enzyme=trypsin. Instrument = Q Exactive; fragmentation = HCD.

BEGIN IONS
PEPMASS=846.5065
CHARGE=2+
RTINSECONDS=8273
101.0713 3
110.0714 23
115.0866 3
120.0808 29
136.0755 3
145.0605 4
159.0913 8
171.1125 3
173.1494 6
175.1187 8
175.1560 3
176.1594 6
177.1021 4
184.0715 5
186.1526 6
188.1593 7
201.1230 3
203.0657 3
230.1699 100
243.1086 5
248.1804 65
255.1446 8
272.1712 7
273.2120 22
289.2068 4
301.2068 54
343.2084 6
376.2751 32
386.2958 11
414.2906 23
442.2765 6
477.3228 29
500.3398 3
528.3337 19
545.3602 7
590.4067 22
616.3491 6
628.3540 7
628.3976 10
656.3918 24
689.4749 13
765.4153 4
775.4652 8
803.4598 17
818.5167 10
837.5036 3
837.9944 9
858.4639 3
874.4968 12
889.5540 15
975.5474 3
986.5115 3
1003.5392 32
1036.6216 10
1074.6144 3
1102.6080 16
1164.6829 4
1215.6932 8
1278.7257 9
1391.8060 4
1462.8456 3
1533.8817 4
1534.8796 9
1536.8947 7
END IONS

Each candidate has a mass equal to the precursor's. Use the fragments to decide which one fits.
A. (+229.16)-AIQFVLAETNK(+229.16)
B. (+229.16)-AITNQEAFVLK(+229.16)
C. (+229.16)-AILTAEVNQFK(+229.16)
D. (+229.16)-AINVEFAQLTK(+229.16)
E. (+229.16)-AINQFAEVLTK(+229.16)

Result: E, (+229.16)-AINQFAEVLTK(+229.16).

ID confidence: 99%
Ion assignments: y(1) 376.2751 | y(2) 477.3228 | y(3) 590.4067 | y(4) 689.4749 | y(5) 818.5167 | y(6) 889.5540 | y(7) 1036.6216 | y(8) 1164.6829 | y(9) 1278.7257 | y(10) 1391.8060 | b(1) 301.2068 | b(2) 414.2906 | b(3) 528.3337 | b(4) 656.3918 | b(5) 803.4598 | b(6) 874.4968 | b(7) 1003.5392 | b(8) 1102.6080 | b(9) 1215.6932 | b(7)-NH3 986.5115 | a(1) 273.2120 | a(2) 386.2958 | a(3) 500.3398 | a(4) 628.3976 | a(5) 775.4652 | a(7) 975.5474 | a(8) 1074.6144 | prec-H2O++ 837.5036 | prec-NH3++ 837.9944 | int(NQ) 243.1086 | immonium Q 101.0713 | immonium F 120.0808 | intact tag 230.1699